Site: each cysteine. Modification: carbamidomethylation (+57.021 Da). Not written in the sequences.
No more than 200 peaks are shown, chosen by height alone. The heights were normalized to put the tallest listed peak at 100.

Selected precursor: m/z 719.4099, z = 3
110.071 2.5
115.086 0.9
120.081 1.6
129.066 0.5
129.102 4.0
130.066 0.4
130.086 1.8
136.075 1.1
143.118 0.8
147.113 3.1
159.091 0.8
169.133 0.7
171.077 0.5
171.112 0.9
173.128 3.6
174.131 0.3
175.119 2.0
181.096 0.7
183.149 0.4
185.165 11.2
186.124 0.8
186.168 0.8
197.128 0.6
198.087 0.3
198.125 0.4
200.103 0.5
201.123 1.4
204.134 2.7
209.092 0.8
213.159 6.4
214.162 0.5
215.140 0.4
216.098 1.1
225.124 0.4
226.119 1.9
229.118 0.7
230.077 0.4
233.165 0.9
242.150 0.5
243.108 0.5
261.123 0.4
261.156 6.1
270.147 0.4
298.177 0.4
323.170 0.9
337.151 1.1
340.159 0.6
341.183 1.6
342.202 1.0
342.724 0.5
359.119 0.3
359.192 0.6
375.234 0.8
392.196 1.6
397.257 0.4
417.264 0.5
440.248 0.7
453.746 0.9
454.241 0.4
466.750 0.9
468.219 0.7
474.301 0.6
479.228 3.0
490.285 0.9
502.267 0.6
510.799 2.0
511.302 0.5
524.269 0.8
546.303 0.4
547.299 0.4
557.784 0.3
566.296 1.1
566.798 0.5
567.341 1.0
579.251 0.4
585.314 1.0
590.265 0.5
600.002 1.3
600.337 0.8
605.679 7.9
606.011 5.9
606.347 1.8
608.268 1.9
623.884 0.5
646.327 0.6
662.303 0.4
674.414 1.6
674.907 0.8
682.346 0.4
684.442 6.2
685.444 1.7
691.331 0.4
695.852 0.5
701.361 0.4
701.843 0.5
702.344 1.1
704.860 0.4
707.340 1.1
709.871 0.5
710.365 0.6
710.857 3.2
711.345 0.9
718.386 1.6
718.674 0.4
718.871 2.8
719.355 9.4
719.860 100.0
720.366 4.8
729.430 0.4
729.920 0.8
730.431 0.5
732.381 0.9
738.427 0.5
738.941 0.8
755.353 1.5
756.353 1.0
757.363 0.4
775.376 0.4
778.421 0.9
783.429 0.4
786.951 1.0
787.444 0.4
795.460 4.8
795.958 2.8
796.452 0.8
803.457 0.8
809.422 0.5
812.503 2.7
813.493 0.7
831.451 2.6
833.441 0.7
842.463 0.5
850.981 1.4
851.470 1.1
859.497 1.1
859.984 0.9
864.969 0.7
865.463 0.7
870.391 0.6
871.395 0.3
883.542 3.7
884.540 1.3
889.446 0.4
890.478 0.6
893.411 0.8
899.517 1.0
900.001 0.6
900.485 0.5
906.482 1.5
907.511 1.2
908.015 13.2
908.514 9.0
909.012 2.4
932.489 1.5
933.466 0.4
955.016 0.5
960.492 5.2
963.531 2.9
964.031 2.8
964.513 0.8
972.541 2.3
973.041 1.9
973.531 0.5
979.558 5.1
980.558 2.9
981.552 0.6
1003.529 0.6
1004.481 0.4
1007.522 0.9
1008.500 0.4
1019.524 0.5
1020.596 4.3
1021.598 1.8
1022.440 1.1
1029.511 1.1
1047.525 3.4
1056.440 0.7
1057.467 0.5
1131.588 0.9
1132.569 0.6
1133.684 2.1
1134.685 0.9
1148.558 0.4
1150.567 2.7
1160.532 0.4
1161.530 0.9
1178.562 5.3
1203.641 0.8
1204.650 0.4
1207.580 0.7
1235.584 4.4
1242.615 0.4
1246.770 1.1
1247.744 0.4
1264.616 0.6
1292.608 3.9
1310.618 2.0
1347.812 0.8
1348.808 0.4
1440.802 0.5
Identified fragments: 175.119 -> y1+ +R | 375.234 -> y3+ +SI | 474.301 -> y4+ +V | 684.442 -> y6+ +PI | 342.724 -> y6++ | 812.503 -> y7+ +Q | 883.542 -> y8+ +A | 1020.596 -> y9+ +H | 510.799 -> y9++ | 1133.684 -> y10+ +L | 567.341 -> y10++ | 1246.770 -> y11+ +L | 623.884 -> y11++ | 1347.812 -> y12+ +T | 674.414 -> y12++ | 738.427 -> y13++ +Q | 795.460 -> y14++ +N | 859.497 -> y15++ +Q | 908.015 -> y16++ +P | 605.679 -> y16+++ | 972.541 -> y17++ +E | 213.159 -> b2+ +LV | 342.202 -> b3+ +E | 809.422 -> b7+ | 729.430 -> y13-H2O++ | 729.920 -> y13-NH3++ | 786.951 -> y14-NH3++ | 850.981 -> y15-NH3++ | 899.517 -> y16-NH3++ | 963.531 -> y17-H2O++ | 833.441 -> b15-NH3++ | 185.165 -> a2+ | 340.159 -> internal-PQN | 468.219 -> internal-PQNQ | 110.071 -> imm(H) | 186.168 -> a2+ M+1 | 214.162 -> b2+ M+1 | 511.302 -> y9++ M+1 | 606.011 -> y16+++ M+1 | 606.347 -> y16+++ M+2 | 685.444 -> y6+ M+1 | 795.958 -> y14++ M+1 | 884.540 -> y8+ M+1 | 908.514 -> y16++ M+1 | 909.012 -> y16++ M+2 | 964.031 -> y17-H2O++ M+1 | 973.041 -> y17++ M+1 | 1021.598 -> y9+ M+1 | 1134.685 -> y10+ M+1 | 1348.808 -> y12+ M+1
Candidate: LVEPQNQTLLHAQPIVSIR
Conf.: secure, 99%
Could also be: n/a
Elemental formula: C96H162N28O28; Mass error: -1.6 ppm; Source protein: Amyloid beta precursor protein binding family B member 1 (Apbb1, Q9QXJ1); Location: 433-451; Residues whose order the peaks leave open: L1-V2, P14-I15, S17-I18
Probably co-isolated: FLREWVESMGGK, 2+, precursor 719.86. Ions: 147.113 -> y1+ | 204.134 -> y2+ | 261.156 -> y3+ | 392.196 -> y4+ | 417.264 -> b3+ | 479.228 -> y5+ | 546.303 -> b4+ | 608.268 -> y6+ | 707.340 -> y7+ | 732.381 -> b5+ | 831.451 -> b6+ | 960.492 -> b7+ | 1047.525 -> b8+ | 1178.562 -> b9+ | 1235.584 -> b10+ | 1292.608 -> b11+

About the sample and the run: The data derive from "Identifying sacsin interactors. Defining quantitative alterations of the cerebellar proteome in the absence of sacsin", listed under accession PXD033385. Species listed for the study: Homo sapiens and Mus musculus. The sample: strain: C57BL/6; material: cerebellum; genotype: Sacs knockout; extract: whole tissue lysate (8 M urea); method: Orbitrap Exploris 480. The protein sample was treated with trypsin for digestion. The spectra were recorded with HCD fragmentation.